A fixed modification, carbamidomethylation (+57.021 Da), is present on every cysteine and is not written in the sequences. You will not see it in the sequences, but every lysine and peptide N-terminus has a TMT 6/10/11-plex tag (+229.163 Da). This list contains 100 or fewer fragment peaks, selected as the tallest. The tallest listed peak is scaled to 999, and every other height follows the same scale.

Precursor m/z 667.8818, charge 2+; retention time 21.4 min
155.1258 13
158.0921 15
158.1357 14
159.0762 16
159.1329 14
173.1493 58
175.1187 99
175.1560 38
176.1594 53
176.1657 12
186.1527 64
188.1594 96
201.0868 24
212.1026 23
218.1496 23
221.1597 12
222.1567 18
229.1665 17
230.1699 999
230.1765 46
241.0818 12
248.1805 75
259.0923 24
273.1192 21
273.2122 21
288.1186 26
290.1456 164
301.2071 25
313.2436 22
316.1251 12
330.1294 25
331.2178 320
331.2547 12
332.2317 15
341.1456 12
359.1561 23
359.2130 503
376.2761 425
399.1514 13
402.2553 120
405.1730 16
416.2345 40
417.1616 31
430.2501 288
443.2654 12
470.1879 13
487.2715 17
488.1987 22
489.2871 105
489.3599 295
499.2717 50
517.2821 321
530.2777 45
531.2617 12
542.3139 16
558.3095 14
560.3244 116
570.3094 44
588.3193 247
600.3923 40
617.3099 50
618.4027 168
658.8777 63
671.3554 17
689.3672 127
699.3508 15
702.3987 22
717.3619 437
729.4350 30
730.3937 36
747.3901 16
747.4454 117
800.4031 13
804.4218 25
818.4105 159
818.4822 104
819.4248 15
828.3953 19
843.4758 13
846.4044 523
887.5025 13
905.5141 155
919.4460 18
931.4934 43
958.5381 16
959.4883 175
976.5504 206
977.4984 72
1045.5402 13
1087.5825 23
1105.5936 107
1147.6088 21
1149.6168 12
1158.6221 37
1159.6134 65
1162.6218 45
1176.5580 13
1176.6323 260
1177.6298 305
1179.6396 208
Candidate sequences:
1. EASAEELK (prob. 0.99)
PTMs: only the fixed ones
Molecular formula: C52[13C]8H101N11[15N]2O20
Calculated monoisotopic mass: 1333.7495 Da
Mass error: -0.3 ppm
Bonds covered: 7 of 7
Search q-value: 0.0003
Organism: Rattus norvegicus
Explained peaks:
y1 376.2761
y2 489.3599
y3 618.4027
y4 747.4454
y5 818.4822
y6 905.5141
y7 976.5504
b1 359.2130
b2 430.2501
b3 517.2821
b4 588.3193
b5 717.3619
b6 846.4044
b7 959.4883
y3-H2O 600.3923
y4-H2O 729.4350
y6-H2O 887.5025
y7-H2O 958.5381
b3-H2O 499.2717
b4-H2O 570.3094
b5-H2O 699.3508
b6-H2O 828.3953
a1 331.2178
a2 402.2553
a3 489.2871
a4 560.3244
a5 689.3672
a6 818.4105
a7 931.4934
parent-H2O²⁺ 658.8777
internal AS 159.0762
internal AE 201.0868
internal EE-H2O 241.0818
internal EE 259.0923
internal SAE 288.1186
internal AEE 330.1294
internal ASAE 359.1561
internal SAEE 417.1616
whole tag 230.1699

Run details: Derived from Rattus norvegicus. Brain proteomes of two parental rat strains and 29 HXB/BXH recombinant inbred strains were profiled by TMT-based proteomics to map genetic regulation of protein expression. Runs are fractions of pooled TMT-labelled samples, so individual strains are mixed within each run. Experimental condition: material: whole brain. Enzyme used for proteolysis: trypsin. The mass spectrometer used was Orbitrap Fusion, with HCD as the fragmentation method.